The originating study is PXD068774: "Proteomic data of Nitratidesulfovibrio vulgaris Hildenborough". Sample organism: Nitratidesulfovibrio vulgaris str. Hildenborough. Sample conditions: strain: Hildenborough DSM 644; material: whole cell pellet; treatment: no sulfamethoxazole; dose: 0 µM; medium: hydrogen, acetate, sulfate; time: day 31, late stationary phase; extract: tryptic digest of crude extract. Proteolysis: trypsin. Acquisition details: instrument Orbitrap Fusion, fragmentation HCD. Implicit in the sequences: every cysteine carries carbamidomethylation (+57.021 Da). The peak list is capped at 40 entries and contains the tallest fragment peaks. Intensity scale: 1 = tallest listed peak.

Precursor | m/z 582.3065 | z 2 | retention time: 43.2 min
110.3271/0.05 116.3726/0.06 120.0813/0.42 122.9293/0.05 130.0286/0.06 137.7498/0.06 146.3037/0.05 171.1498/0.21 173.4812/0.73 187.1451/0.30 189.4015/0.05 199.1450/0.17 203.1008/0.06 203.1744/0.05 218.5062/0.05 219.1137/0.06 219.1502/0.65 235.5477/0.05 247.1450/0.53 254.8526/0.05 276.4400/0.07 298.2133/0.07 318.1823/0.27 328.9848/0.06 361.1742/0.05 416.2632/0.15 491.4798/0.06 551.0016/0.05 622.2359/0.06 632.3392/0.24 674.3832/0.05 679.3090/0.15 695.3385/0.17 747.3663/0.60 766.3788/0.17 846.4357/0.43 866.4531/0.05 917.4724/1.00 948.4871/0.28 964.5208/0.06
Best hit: VFAVDTDAVAR
Confidence: confident
Precursor error: +0.2 ppm; Intensity explained: 56%; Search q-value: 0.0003; Protein match: Hpt domain protein/STAS domain protein (DVU_1431, Q72C53); Taxon: Nitratidesulfovibrio vulgaris
Peak labels: 120.0813 = imm(F), 219.1137 = FA internal, 219.1502 = a(2), 247.1450 = b(2), 318.1823 = b(3), 416.2632 = y(4), 632.3392 = y(6), 747.3663 = y(7), 846.4357 = y(8), 917.4724 = y(9)